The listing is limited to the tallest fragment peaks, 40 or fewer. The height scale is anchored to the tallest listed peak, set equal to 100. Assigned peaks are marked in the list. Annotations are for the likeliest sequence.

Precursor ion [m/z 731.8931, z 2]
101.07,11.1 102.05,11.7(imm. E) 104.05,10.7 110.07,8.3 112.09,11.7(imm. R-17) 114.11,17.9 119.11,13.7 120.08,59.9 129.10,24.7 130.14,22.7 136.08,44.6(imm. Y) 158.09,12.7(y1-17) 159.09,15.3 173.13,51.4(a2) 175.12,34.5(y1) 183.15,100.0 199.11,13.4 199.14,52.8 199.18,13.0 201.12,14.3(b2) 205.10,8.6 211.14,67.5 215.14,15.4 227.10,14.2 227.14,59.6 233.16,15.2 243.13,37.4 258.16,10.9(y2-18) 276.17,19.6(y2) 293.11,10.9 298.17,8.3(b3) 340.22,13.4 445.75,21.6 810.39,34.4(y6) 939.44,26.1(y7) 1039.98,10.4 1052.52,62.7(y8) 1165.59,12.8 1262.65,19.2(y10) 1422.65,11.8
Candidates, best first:
1. SLPIIEYLEETR | 99%
Elemental formula: C66H107N15O22; Calculated monoisotopic mass: 1461.7715 Da; Share of listed intensity explained: 35%; Observed mass: 1461.772 Da; Stretches of unproven order: S1-L2, Y7-E10

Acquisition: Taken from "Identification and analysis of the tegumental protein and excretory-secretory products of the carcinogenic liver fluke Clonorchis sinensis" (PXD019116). Organisms in this study: Rattus norvegicus and Clonorchis sinensis. Proteins in urea lysis buffer were acetone precipitated, reduced, alkylated and trypsin digested, then desalted on Strata X SPE. NanoLC (EASY-nLC 1000, C18) coupled to an LTQ Orbitrap Elite, data-dependent top-20 HCD. Sample details: time: adult stage. Cleaved with trypsin. MS used: LTQ Orbitrap Elite.